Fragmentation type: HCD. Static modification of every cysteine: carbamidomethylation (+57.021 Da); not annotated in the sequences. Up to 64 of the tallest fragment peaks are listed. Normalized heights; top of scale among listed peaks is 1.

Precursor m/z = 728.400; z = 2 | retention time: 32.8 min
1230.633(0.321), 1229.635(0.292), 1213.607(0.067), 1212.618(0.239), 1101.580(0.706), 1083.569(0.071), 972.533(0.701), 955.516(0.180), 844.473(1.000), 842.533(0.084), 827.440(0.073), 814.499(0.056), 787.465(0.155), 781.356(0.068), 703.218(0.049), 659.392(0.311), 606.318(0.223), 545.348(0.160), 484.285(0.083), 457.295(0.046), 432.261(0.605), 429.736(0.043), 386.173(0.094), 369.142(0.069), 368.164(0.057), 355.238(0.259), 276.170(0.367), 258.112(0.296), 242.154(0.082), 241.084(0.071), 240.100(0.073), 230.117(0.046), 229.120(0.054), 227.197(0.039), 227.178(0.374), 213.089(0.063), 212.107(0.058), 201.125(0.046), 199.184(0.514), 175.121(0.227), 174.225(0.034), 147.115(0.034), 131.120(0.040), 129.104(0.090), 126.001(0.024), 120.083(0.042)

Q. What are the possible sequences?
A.
* LLQEQGQNLGVTR, probability 90%

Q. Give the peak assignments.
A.
844.473	y8
1101.580	y10
972.533	y9
432.261	y4
199.184	a2
227.178	b2
276.170	y2
1230.633	y11 13C
659.392	y6
258.112	int QE
1229.635	y11
355.238	b3
1212.618	y11-NH3
175.121	y1
606.318	y11-H2O^2
955.516	y9-NH3
545.348	y5
386.173	int QEQ
484.285	b4
242.154	int LQ
827.440	y8-NH3
240.100	int QE-H2O
1083.569	y10-H2O
368.164	int QEQ-H2O
230.117	int QE-CO
201.125	int VT